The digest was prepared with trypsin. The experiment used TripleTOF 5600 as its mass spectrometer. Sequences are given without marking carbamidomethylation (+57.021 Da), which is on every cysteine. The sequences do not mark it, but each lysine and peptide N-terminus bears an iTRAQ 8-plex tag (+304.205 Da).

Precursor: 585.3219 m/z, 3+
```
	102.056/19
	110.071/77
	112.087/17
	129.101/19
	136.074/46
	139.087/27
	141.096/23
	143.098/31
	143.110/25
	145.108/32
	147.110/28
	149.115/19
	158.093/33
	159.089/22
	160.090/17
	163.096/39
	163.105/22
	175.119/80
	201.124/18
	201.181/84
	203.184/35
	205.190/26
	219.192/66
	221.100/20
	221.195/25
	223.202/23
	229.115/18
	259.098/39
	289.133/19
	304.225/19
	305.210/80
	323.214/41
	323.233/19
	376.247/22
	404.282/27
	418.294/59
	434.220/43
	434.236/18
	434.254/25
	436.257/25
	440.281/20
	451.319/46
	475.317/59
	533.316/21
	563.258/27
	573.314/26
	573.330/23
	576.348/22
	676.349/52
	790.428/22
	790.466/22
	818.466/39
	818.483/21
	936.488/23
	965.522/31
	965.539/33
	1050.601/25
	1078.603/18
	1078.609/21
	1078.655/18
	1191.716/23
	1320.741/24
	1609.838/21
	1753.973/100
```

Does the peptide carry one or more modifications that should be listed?
The answer is no.

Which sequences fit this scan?
ERVEFILEQMR
Reliability: 0.99

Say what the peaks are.
175.119: y1, 305.210: cleaved tag, 676.349: y5, 434.220: y3, 818.466: b4, 158.093: y1-NH3, 965.539: b5, 563.258: y4, 434.254: b1, 1320.741: b8, 1191.716: b7, 573.330: b2-NH3, 936.488: y7, 790.428: b10(2+), 790.466: a4, 1078.609: b6, 289.133: y2-NH3, 102.056: Imm-E, 112.087: Imm-R-NH3

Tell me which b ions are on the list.
b1, b4, b5, b6, b7, b8 and b10.